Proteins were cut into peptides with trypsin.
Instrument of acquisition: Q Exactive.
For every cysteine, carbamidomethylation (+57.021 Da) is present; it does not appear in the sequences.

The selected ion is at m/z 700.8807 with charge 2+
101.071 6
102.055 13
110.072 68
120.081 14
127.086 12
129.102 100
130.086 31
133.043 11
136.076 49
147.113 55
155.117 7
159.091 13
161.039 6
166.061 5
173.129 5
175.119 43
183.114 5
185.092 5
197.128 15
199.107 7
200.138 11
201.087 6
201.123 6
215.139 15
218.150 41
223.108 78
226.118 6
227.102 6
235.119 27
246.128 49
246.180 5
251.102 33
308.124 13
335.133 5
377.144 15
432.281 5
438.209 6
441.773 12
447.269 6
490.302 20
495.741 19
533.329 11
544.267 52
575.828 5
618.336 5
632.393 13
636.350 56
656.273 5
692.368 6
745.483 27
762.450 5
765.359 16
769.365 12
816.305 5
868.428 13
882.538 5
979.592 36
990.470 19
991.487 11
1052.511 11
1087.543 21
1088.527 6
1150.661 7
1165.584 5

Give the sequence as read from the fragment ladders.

Precursor (2+) at m/z 700.8807: neutral mass 1399.747 Da.

In the y series, reading runs from the C-terminus and begins at water plus a proton (19.018):
y1 147.113: +128.095 = K
y2 218.150: +71.037 = A
y4 432.281: +214.131 = possibly L/I + T
y5 533.329: +101.048 = T
y6 632.393: +99.064 = V
y7 745.483: +113.090 = L/I
y8 882.538: +137.055 = H
y9 979.592: +97.054 = P
y11 1150.661: +171.069 = possibly G + N
Delta mass, final y ion to intact peptide (MH+): 250.09 = possibly S + Y

In the b series, reading runs from the N-terminus and begins at a proton (1.007):
b2 251.102: +250.095 = possibly S + Y
b3 308.124: +57.022 = G
b? 656.273: +348.149 = a gap, not read here
b? 769.365: +113.092 = L/I
b? 868.428: +99.063 = V

Between the cleavages of b 308.124 and y 979.592, by the precursor mass: 114.05 = N

So far the sequence reads {250.095}GNPHLVT{214.131}AK, with masses in place of the unread parts. L = Leu or Ile.

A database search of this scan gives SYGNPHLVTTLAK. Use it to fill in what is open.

SY accounts for the 250.095 gap (calc. 250.095).
TL accounts for the 214.131 gap (calc. 214.132).
The peptide's calculated mass is 1399.746 Da.

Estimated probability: 99%
Matched peaks:
ion	m/z
imm. H	110.072
y1-H2O	129.102
y1-NH3	130.086
imm. Y	136.076
y1	147.113
TL-H2O internal	197.128
y2-H2O	200.138
y2-NH3	201.123
TL internal	215.139
y2	218.150
a2	223.108
PH internal	235.119
b2	251.102
b3	308.124
YGN internal	335.133
y4	432.281
y8²⁺	441.773
PHLV internal	447.269
y9²⁺	490.302
y5	533.329
y11²⁺	575.828
y6	632.393
b6	656.273
prec-NH3²⁺	692.368
y7	745.483
b7	769.365
b8	868.428
y8	882.538
y9	979.592
b10-H2O	1052.511
y11	1150.661